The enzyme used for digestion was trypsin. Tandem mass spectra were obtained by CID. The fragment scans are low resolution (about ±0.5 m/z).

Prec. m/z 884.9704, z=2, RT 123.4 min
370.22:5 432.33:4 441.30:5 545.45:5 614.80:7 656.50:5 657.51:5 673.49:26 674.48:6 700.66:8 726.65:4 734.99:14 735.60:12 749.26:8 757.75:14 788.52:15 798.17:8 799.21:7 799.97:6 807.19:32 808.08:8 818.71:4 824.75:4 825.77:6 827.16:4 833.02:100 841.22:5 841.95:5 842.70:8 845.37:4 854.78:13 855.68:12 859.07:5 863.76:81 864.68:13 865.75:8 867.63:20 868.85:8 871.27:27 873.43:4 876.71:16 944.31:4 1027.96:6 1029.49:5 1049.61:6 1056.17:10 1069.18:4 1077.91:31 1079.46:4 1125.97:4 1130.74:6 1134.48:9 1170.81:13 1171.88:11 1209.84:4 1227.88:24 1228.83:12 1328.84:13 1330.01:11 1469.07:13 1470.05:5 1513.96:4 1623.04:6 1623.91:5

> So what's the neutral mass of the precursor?
First m/z − 1.00728, then × 2: 1767.926 Da.

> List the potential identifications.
{"[Carbamyl]-IVNATGPWVDQLREK": 0.85, "something else": 0.15}

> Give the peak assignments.
370.22  b3
432.33  y3
441.30  b4
545.45  y4
656.50  y5-NH3
673.49  y5
674.48  y5 M+1
700.66  y12(2+)
757.75  y13(2+)
788.52  y6
798.17  y14-H2O(2+)
807.19  y14(2+)
1170.81  y9
1171.88  y9 M+1
1209.84  y10-H2O
1227.88  y10
1228.83  y10 M+1
1328.84  y11
1330.01  y11 M+1
1513.96  y13
1623.04  b14
1623.91  b14 M+1